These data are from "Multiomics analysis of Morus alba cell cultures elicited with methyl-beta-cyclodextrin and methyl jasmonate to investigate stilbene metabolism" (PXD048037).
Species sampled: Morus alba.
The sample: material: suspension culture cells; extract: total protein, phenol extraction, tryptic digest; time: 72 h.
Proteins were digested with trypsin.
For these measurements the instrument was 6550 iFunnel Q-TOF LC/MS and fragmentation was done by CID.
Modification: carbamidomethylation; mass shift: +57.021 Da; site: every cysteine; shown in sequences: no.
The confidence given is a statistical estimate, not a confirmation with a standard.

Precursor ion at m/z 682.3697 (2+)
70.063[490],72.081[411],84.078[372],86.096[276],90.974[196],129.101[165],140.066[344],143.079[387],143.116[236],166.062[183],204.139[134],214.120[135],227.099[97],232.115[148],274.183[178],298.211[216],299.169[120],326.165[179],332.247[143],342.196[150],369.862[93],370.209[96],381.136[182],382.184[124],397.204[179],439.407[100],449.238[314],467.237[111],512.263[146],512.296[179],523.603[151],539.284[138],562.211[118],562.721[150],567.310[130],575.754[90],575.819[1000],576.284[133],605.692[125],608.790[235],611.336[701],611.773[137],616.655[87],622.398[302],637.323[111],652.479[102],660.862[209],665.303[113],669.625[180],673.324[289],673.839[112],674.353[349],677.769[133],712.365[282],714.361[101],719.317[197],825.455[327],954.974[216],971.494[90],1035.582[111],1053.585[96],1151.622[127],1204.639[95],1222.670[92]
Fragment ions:
274.183  y2 +VR
512.296  y4 +HT
712.365  y6 +AE
825.455  y7 +I
1053.585  y9 +EV
575.819  y10^2+ +P
611.336  y11^2+ +A
143.079  b1 +[Carbamyl]-V
214.120  b2 +A
539.284  b5 +PEV
567.310  y10-17^2+
1204.639  y11-17
971.494  b9-18
70.063  immonium P
72.081  immonium V
86.096  immonium L/I
Top candidate: [Carbamyl]-VAPEVIAEHTVR
Certainty: 85%
Also possible: -
Monoisotopic mass: 1362.7256 Da
Precursor mass error: -0.5 ppm
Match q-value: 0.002
Protein: Fructose-bisphosphate aldolase (L484_013807, W9R450)
Stretches of unproven order: E4-V5, A7-E8, H9-T10, V11-R12